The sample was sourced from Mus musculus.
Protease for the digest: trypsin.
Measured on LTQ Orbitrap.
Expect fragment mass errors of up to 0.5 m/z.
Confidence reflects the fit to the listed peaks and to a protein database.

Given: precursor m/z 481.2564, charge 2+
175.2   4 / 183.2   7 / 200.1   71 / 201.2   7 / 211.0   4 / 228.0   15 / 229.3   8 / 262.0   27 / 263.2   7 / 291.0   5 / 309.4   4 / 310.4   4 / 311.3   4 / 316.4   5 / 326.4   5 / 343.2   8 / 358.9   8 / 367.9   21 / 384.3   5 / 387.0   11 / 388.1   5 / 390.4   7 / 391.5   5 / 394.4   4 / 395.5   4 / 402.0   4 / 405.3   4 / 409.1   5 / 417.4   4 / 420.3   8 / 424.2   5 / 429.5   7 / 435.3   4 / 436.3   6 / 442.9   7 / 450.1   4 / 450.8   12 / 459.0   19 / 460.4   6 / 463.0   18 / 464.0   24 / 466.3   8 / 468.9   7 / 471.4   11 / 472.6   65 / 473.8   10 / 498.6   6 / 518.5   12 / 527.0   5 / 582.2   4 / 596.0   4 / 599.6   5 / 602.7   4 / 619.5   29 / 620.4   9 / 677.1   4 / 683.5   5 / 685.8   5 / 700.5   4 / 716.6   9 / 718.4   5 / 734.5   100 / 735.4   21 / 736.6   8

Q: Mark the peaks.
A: 175.2 [y1 +R] | 262.0 [y2 +S] | 390.4 [y3 +K] | 518.5 [y4 +Q] | 619.5 [y5 +T] | 734.5 [y6 +D] | 367.9 [y6 2+] | 228.0 [b2 +NI] | 343.2 [b3 +D] | 700.5 [b6 +TQK] | 200.1 [a2] | 472.6 [prec-H2O 2+] | 620.4 [y5 13C] | 735.4 [y6 13C]

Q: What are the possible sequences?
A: NIDTQKSR, probability 99%

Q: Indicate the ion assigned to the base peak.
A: It is y6 at m/z 734.5: the last 6 residues (DTQKSR), charge 1+.